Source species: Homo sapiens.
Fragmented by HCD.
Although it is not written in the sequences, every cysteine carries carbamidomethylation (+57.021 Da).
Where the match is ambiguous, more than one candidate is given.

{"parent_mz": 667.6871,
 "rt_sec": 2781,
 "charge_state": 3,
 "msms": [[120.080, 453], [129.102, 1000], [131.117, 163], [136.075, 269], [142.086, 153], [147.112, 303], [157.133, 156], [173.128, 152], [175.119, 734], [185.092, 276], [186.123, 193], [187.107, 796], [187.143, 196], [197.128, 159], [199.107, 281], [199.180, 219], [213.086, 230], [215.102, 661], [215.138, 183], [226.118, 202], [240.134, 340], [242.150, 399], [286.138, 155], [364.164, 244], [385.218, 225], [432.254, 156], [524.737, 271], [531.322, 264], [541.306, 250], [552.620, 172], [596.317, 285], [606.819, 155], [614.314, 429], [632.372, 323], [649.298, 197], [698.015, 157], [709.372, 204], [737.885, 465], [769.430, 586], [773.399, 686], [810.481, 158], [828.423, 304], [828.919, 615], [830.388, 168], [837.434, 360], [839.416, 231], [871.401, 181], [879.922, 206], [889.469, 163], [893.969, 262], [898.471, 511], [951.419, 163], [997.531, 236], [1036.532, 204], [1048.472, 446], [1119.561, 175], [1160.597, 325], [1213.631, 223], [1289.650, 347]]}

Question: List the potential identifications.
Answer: DVIQAGKEYVEHTVKER
Posterior probability: 0.99

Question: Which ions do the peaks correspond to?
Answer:
- 187.11: a2
- 175.12: y1
- 773.40: y13(2+)
- 215.10: b2
- 828.92: y14-17(2+)
- 769.43: y6
- 898.47: y7
- 737.89: y12(2+)
- 242.15: int(IQ)
- 837.43: y14(2+)
- 1289.65: y10
- 1160.60: y9
- 632.37: y5
- 828.42: y14-18(2+)
- 596.32: y15(3+)
- 136.08: immonium Y
- 531.32: y4
- 893.97: y15(2+)
- 997.53: y8
- 385.22: y6(2+)
- 709.37: y11(2+)
- 186.12: int(GK)
- 432.25: y3